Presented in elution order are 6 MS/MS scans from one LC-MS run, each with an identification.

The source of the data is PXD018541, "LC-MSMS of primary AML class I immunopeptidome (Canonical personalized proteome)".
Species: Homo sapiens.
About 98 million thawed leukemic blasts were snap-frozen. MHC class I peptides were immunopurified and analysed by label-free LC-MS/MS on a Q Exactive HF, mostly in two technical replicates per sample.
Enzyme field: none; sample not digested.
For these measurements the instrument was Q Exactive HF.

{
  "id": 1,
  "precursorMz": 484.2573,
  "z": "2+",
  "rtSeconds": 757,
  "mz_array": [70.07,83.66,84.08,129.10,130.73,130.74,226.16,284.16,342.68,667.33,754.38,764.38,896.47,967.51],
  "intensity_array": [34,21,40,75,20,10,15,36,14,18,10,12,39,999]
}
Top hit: GRDQARPPA (confidence 90%)
Matched intensity: 84%
Cleavages seen: 2 of 8
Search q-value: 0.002
Measured neutral mass: 966.500 Da
Order not fixed by the main ion series: G1-R2, D3-R6, P7-A9
Peak identities: 967.51 (parent), 284.16 (y3), 70.07 (Imm-P), 667.33 (b6-NH3), 342.68 (b6²⁺), 764.38 (b7-NH3), 754.38 (y7)

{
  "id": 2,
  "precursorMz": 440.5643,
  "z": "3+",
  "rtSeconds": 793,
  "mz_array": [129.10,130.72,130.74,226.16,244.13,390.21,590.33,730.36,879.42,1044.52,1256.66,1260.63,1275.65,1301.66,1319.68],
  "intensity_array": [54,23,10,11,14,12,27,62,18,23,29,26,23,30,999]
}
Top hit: RRSSQDSLNTR (confidence 90%)
Matched intensity: 83%
Cleavages seen: 3 of 10
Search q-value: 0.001
Measured neutral mass: 1318.671 Da
Order not fixed by the main ion series: R1-D6, S7-L8, T10-R11
Peak identities: 1319.68 (parent), 730.36 (b6), 590.33 (y5), 1044.52 (b9), 390.21 (y3)

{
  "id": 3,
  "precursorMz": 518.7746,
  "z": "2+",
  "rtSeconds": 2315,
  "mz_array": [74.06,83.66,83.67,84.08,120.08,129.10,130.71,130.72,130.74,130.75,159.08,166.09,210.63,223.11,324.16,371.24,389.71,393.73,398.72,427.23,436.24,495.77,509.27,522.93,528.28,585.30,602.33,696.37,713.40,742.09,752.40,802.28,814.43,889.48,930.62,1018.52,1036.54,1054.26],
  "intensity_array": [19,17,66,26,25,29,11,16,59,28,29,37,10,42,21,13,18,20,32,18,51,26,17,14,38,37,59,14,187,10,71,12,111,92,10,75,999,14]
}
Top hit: RELEGKTGF (confidence 99%)
Matched intensity: 66%
Cleavages seen: 5 of 8
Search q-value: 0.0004
Measured neutral mass: 1035.535 Da
Order not fixed by the main ion series: R1-E4
Peak identities: 1036.54 (parent), 713.40 (b6), 436.24 (b8²⁺), 223.11 (y2), 528.28 (b4), 585.30 (b5), 166.09 (y1), 398.72 (b7-H2O²⁺), 84.08 (Imm-K-NH3), 120.08 (Imm-F), 324.16 (y3), 427.23 (b8-H2O²⁺), 509.27 (y5), 696.37 (b6-NH3), 371.24 (a3)

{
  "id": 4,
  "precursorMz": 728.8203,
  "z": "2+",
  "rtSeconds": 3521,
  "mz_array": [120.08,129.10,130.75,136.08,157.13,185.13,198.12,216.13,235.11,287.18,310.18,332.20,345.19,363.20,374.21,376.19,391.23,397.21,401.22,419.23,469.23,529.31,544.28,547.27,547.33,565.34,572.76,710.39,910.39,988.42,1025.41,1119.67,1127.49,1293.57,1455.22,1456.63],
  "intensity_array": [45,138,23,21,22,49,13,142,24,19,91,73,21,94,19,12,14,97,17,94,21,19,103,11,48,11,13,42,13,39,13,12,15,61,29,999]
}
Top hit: FQRDYYDRMY (confidence 90%)
Matched intensity: 48%
Cleavages seen: 4 of 9
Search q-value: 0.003
Measured neutral mass: 1455.626 Da
Order not fixed by the main ion series: F1-R3, Y5-D7, M9-Y10
Peak identities: 1456.63 (parent), 120.08 (Imm-F), 988.42 (b7), 469.23 (y3), 136.08 (Imm-Y), 1127.49 (b8-NH3), 1025.41 (y7), 572.76 (b8²⁺), 910.39 (y6), 547.27 (b4)

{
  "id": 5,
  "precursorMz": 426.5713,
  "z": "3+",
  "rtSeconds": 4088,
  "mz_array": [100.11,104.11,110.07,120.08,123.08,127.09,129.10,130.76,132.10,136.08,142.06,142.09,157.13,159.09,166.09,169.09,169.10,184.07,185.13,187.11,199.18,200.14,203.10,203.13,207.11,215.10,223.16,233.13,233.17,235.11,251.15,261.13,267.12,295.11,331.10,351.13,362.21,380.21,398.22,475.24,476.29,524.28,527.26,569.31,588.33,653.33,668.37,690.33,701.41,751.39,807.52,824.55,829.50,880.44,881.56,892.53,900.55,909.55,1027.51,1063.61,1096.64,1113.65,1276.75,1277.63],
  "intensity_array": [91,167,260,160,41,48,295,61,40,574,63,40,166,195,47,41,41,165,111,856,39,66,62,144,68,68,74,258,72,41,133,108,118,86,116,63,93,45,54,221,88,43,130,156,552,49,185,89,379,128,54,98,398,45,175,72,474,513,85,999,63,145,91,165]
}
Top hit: DVYAKLLHRY (confidence 99%)
Matched intensity: 48%
Cleavages seen: 7 of 9
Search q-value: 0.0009
Measured neutral mass: 1276.692 Da
Order not fixed by the main ion series: D1-V2, H8-R9
Peak identities: 1063.61 (y8), 187.11 (a2), 136.08 (Imm-Y), 588.33 (y4), 900.55 (y7), 829.50 (y6), 701.41 (y5), 110.07 (Imm-H), 475.24 (y3), 476.29 (int(YAKL)), 215.10 (b2), 207.11 (int(YA-CO)), 200.14 (int(AK)), 1096.64 (b9), 235.11 (int(YA))
Likely co-fragmented peptide: HLFEYYHRL [z=3] - 132.10 (y1), 251.15 (b2), 398.22 (b3), 527.26 (b4), 690.33 (b5), 751.39 (y5), 880.44 (y6), 1027.51 (y7)

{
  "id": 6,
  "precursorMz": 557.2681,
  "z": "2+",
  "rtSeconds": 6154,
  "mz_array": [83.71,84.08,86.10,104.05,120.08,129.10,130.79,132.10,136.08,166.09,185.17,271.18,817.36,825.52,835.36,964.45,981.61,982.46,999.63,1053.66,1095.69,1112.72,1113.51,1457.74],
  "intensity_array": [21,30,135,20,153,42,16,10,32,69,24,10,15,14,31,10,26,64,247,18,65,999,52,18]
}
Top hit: MEKPDFSLF (confidence 90%)
Matched intensity: 21%
Cleavages seen: 2 of 8
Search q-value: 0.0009
Measured neutral mass: 1112.522 Da
Order not fixed by the main ion series: M1-S7
Peak identities: 120.08 (Imm-F), 86.10 (Imm-L/I), 166.09 (y1), 835.36 (b7), 84.08 (Imm-K-NH3), 104.05 (Imm-M), 817.36 (b7-H2O)